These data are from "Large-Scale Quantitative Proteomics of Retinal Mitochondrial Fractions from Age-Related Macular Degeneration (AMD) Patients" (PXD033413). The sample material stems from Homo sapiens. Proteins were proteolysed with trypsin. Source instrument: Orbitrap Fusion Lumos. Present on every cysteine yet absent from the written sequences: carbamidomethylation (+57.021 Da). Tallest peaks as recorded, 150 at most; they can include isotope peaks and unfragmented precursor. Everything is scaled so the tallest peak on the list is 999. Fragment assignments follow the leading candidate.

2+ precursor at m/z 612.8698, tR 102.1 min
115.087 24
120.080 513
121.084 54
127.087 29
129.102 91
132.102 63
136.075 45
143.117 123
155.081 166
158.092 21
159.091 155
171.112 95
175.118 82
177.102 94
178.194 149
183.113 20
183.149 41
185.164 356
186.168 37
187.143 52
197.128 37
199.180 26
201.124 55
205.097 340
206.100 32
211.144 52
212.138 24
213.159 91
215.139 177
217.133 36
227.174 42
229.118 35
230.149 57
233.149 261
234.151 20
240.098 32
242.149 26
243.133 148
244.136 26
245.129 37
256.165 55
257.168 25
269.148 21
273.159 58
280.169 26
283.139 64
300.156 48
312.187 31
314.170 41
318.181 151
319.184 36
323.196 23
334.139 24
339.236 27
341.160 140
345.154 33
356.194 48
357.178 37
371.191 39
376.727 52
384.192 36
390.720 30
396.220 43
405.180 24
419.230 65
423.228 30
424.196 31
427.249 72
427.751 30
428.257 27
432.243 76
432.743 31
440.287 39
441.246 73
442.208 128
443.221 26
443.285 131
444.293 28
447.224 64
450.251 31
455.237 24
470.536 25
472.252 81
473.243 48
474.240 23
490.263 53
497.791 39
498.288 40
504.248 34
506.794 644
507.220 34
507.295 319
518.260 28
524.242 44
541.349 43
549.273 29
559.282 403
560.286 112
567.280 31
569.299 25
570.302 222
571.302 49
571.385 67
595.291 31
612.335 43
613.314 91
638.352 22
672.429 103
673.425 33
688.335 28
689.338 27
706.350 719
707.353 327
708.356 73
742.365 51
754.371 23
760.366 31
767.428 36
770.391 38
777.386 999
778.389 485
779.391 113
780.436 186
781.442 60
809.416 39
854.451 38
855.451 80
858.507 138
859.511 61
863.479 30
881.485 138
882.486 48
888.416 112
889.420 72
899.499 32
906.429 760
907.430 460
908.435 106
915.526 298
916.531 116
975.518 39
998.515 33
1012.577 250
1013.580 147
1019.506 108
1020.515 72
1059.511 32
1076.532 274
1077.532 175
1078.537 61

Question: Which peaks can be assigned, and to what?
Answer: y_1 at 132.102, y_2 at 233.149, y_4 at 443.285, y_5 at 571.385, y_6 at 672.429, y_7 at 858.507, y_8 at 915.526, y_9 at 1012.577, y_9 2+ at 506.794, b_2 at 213.159, y_2-H2O at 215.139, y_9-H2O 2+ at 497.791, a_2 at 185.164, internal KPI at 339.236, internal PGW at 341.160, internal GWT at 345.154, internal TKPI at 440.287, internal PGWT at 442.208, internal PGWTK at 570.302, immonium W at 159.091, a_2 M+1 at 186.168, y_2 M+1 at 234.151, y_4 M+1 at 444.293, y_9 2+ M+1 at 507.295, internal PGWTK M+1 at 571.302, y_7 M+1 at 859.511, y_8 M+1 at 916.531, y_9 M+1 at 1013.580

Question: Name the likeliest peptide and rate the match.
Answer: LVPGWTKPITI
Estimated probability: 0.99

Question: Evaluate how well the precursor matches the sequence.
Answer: The expected m/z is 612.8712, making the error -2.2 ppm.

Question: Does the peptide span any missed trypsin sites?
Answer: No site was missed.

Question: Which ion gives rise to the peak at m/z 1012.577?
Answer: m/z 1012.577 is identified as y_9, representing the last 9 residues (PGWTKPITI), charge 1+.